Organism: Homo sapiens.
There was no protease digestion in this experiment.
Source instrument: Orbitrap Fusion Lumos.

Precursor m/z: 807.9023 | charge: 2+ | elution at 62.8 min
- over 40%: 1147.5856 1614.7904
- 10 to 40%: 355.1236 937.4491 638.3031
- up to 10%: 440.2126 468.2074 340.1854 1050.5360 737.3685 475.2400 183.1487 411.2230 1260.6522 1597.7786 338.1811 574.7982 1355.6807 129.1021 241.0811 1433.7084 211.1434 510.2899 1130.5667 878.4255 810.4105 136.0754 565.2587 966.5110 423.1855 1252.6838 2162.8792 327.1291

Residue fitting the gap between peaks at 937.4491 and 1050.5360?
The gap comes to 113.0869. The residue that fits is leucine or isoleucine (L/I), residue mass 113.0841.

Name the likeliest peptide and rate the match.
1) [Gln->pyro-Glu]-QENLPIEAVYHRY (confident)

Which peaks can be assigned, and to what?
y9 1147.5856; precursor 1614.7904; b3 355.1236; y7 937.4491; y4 638.3031; a4 440.2126; b4 468.2074; int PIE 340.1854; y8 1050.5360; y5 737.3685; y3 475.2400; int LP-CO 183.1487; int PIEA 411.2230; y2 338.1811; b2 241.0811; b12 1433.7084; int LP 211.1434; int PIEAV 510.2899; y9-NH3 1130.5667; b8 878.4255; imm Y 136.0754; b5 565.2587; a3 327.1291

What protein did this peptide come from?
HAUS augmin-like complex subunit 2 (HAUS2, Q9NVX0), residues 119 to 131.

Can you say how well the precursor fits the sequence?
The error is +3.9 ppm relative to the theoretical m/z of 807.8992.

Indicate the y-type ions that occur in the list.
y2, y3, y4, y5, y7, y8 and y9.